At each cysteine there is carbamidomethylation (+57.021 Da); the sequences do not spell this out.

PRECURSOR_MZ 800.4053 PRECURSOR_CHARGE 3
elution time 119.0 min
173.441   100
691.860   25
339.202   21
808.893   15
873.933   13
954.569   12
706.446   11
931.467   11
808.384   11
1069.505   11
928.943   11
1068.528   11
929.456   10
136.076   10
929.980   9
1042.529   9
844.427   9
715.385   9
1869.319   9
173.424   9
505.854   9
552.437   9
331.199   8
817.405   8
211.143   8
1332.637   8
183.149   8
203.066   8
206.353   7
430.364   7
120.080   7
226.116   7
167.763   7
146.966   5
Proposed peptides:
* SDLPLQIQTAYTHSEGPWLSR	strong
Molecular formula: C107H163N29O34 | Monoisotopic mass: 2398.1917 Da | Mass error: +1.0 ppm | Explained intensity: 31% | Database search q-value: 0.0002 | Protein match: Centrosome and spindle pole associated protein 1 (Cspp1, B2RX88) | Taxon: Mus musculus | Observed mass: 2398.194 Da | Residues the ladder does not order: S1-D2, P4-A10, Y11-T12, G16-R21
Identified fragments:
mz,ion
715.39,y6
844.43,y7
931.47,y8
1068.53,y9
1332.64,y11
1042.53,y18++
203.07,b2
808.38,y14-NH3++
928.94,y16-NH3++
339.20,int. PLQ
136.08,immonium Y
808.89,y14-NH3++ M+1

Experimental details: The sample was obtained from Mus musculus. The proteins underwent trypsin digestion. The spectra were recorded with HCD fragmentation.